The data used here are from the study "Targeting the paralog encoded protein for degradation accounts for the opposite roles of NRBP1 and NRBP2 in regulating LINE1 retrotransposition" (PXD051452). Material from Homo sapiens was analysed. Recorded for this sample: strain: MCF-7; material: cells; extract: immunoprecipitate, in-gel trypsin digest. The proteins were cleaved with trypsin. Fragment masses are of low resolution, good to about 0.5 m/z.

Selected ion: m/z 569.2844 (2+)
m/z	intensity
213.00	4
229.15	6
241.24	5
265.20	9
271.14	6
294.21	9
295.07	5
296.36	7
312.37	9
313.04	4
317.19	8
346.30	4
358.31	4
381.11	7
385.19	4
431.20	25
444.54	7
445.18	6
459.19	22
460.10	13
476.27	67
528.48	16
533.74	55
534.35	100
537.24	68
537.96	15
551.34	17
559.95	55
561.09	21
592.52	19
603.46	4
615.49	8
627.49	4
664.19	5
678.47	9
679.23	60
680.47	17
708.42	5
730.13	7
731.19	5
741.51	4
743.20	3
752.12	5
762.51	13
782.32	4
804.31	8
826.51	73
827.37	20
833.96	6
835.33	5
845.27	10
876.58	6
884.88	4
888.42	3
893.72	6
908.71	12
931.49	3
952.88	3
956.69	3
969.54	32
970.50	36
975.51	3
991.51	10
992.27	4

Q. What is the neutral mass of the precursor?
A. 1136.554 Da. Working: subtract the proton mass 1.00728 from the m/z, then multiply by 2.

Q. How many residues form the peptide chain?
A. 10 residues.

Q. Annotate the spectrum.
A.
317.19 → y3 +GLK
445.18 → y4 +Q
592.52 → y5 +M[+15.9949]
679.23 → y6 +S
826.51 → y7 +F
969.54 → y8 +E[+14.0157]
533.74 → y9++ +P
312.37 → b3 +APE[+14.0157]
459.19 → b4 +F
991.51 → b9
294.21 → b3-H2O
528.48 → b5-H2O
804.31 → b7-NH3
431.20 → a4
559.95 → precursor-H2O++
827.37 → y7 iso1

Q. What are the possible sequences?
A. APE[+14.0157]FSM[+15.9949]QGLK
Probability correct: 0.90

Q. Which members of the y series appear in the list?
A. y3, y4, y5, y6, y7, y8 and y9.

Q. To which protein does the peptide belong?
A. Epithelial cell adhesion molecule (EPCAM, P16422), residues 256 to 265.

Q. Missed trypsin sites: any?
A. No, none.